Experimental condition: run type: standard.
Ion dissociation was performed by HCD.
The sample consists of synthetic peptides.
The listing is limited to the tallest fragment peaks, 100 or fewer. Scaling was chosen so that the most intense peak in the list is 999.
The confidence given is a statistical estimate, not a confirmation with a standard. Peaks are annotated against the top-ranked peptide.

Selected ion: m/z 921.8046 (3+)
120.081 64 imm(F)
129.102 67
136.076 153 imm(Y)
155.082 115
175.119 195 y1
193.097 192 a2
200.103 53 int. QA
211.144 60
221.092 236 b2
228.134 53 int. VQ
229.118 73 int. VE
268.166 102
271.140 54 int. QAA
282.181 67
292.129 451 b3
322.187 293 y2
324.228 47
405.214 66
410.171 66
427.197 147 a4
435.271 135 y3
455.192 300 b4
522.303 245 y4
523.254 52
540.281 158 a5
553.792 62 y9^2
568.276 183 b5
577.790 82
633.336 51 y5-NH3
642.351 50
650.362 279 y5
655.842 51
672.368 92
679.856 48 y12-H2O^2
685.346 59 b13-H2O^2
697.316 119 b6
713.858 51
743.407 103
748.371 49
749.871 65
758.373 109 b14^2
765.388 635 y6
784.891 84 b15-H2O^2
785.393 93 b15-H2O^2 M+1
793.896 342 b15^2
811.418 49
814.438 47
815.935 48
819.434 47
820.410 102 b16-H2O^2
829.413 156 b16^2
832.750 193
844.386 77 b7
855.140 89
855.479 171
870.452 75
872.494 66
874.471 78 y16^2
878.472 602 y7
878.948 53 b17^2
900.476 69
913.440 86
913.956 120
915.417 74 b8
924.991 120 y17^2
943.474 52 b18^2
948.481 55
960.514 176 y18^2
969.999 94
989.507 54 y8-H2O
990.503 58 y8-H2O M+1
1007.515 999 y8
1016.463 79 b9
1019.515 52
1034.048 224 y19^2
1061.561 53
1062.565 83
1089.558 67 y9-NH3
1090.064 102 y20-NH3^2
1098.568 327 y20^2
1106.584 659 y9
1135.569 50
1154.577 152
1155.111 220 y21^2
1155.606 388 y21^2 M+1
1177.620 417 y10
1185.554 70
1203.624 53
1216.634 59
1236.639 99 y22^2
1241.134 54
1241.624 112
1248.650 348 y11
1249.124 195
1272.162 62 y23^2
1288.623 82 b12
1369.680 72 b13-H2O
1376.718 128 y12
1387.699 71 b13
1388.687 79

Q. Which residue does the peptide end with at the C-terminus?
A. Arginine, written R.

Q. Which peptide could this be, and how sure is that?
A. GYAYIEFATKGSVQAAVELDQSLFR 0.99